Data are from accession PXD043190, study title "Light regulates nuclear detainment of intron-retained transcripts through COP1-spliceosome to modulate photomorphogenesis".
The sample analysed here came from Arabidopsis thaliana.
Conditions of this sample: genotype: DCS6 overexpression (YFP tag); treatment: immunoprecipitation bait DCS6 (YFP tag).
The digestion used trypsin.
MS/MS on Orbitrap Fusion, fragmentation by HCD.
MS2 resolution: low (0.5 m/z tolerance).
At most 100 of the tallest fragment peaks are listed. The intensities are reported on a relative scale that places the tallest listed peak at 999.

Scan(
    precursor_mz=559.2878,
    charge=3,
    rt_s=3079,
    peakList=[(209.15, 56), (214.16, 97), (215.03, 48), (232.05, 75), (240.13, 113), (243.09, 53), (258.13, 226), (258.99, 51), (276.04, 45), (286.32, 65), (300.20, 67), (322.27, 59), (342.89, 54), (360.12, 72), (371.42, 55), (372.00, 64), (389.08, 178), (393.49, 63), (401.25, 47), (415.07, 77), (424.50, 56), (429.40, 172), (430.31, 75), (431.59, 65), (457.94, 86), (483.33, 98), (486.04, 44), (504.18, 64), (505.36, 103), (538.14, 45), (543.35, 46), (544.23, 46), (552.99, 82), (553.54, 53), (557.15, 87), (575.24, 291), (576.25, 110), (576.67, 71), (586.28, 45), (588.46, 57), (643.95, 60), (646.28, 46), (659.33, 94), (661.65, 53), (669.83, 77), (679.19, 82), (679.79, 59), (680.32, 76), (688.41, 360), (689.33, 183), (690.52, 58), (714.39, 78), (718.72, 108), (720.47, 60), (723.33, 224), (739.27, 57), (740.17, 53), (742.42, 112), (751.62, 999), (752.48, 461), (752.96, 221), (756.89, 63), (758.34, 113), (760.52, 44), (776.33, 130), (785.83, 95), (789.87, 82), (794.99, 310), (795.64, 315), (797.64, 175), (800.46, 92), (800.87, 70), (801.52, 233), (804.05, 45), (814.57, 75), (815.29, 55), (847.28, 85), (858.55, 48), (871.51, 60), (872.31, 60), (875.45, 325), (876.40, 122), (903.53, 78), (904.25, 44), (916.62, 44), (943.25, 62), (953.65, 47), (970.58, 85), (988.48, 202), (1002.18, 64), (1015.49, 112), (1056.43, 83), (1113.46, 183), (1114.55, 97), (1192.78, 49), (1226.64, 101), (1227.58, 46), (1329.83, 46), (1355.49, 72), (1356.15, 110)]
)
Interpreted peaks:
* 575.24 = y5
* 688.41 = y6 +L
* 801.52 = y7 +I
* 401.25 = y7²⁺
* 1015.49 = y9 +DV
* 643.95 = y11²⁺ +DR
* 679.19 = y12²⁺ +A
* 723.33 = y13²⁺ +S
* 751.62 = y14²⁺ +G
* 794.99 = y15²⁺ +S
* 232.05 = b3 +SSG
* 776.33 = b8
* 875.45 = b9 +V
* 988.48 = b10 +I
* 258.13 = y2-H2O
* 742.42 = y14-H2O²⁺
* 214.16 = b3-H2O
* 758.34 = b8-H2O
* 429.40 = b9-H2O²⁺
* 389.08 = b8²⁺ or y3
* 576.25 = y5 isotope
* 689.33 = y6 isotope
* 876.40 = b9 isotope
Likeliest peptide: SSGSADRDVILADLEK
Estimated confidence: 99%
PTMs: none
Chemical formula: C69H118N20O28
Monoisotopic mass: 1674.8424 Da
Backbone bonds with an ion: 10 of 15
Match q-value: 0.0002
Protein's organism: Arabidopsis thaliana
Observed mass: 1674.842 Da
Specificity: one end was not made by the enzyme
Residues whose order the peaks leave open: D6-R7, A12-K16